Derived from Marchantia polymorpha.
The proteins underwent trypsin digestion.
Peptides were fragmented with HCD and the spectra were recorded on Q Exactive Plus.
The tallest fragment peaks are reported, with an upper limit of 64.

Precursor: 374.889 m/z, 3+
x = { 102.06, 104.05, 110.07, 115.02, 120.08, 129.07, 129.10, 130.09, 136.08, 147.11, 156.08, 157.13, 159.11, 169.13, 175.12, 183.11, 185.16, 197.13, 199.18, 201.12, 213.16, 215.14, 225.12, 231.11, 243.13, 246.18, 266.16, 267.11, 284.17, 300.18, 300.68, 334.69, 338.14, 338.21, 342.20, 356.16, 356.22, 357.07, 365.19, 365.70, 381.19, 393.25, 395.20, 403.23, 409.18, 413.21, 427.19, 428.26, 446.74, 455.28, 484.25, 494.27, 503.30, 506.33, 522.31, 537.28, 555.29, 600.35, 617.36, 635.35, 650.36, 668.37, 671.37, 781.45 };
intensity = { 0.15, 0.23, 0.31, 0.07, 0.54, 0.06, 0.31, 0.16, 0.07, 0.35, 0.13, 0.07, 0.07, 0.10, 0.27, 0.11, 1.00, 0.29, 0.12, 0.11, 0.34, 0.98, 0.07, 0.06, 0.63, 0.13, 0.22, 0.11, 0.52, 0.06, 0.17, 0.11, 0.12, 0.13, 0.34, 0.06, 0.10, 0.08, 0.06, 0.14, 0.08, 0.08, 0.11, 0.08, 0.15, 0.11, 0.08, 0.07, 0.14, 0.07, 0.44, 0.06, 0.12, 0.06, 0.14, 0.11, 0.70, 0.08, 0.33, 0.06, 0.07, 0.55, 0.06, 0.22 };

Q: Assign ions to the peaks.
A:
147.11 y1
284.17 y2
413.21 y3
484.25 y4
555.29 y5
668.37 y6
334.69 y6^2
781.45 y7
213.16 b2
342.20 b3
455.28 b4
129.10 y1-H2O
130.09 y1-NH3
266.16 y2-H2O
395.20 y3-H2O
537.28 y5-H2O
650.36 y6-H2O
446.74 y8-H2O^2
185.16 a2
215.14 IE-CO internal
225.12 IE-H2O internal
243.13 IE internal
267.11 EH internal
338.14 AEH internal
338.21 IEI-H2O internal
356.22 IEI internal
409.18 AAEH internal
102.06 immonium E
110.07 immonium H

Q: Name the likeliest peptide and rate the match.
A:
  VIEILAAEHK: 0.99

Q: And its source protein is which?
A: Glycerol-3-phosphate dehydrogenase (AXG93_3337s1090, A0A176W3Q3), residues 586 to 595.

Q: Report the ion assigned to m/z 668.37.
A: m/z 668.37 is y6: the last 6 residues (LAAEHK), charge 1+.

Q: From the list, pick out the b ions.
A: b2, b3 and b4.